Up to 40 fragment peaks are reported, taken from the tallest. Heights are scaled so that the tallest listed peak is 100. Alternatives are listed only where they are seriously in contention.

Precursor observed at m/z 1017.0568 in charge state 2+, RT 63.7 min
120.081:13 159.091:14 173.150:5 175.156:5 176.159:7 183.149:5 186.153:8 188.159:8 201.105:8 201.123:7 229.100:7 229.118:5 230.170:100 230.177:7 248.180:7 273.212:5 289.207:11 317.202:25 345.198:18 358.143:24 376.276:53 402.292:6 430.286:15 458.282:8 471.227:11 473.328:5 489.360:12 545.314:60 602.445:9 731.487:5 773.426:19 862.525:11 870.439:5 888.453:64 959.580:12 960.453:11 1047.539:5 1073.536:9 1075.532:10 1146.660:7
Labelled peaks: 376.28 is y1 +K(+229.16), 489.36 is y2 +I, 602.45 is y3 +L, 731.49 is y4 +E, 862.53 is y5 +M, 959.58 is y6 +P, 317.20 is b1 +(+229.16)-S, 430.29 is b2 +L, 545.31 is b3 +D, 773.43 is b5 +LD, 888.45 is b6 +D, 870.44 is b6-H2O, 289.21 is a1, 402.29 is a2, 201.11 is internal PM-CO, 201.12 is internal LD-CO, 229.10 is internal PM, 229.12 is internal LD, 358.14 is internal PME, 471.23 is internal PMEL, 159.09 is W immonium, 230.17 is cleaved tag
Ranked matches:
* (+229.16)-SLDLDDWPMELIK(+229.16) (prob. 99%)
PTMs: a TMT 6/10/11-plex tag on the N-terminus and a TMT 6/10/11-plex tag on K13; Precursor mass error: +1.7 ppm; Explained intensity: 77%; Neutral mass: 2032.099 Da

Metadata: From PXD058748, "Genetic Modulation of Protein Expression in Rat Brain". Sampled organism(s): Rattus norvegicus. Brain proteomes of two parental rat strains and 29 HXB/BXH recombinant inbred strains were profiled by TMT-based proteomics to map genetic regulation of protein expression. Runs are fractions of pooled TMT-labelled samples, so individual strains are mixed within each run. The sample: material: whole brain. Protease used: trypsin. Spectra were acquired by HCD fragmentation; the instrument was Orbitrap Fusion.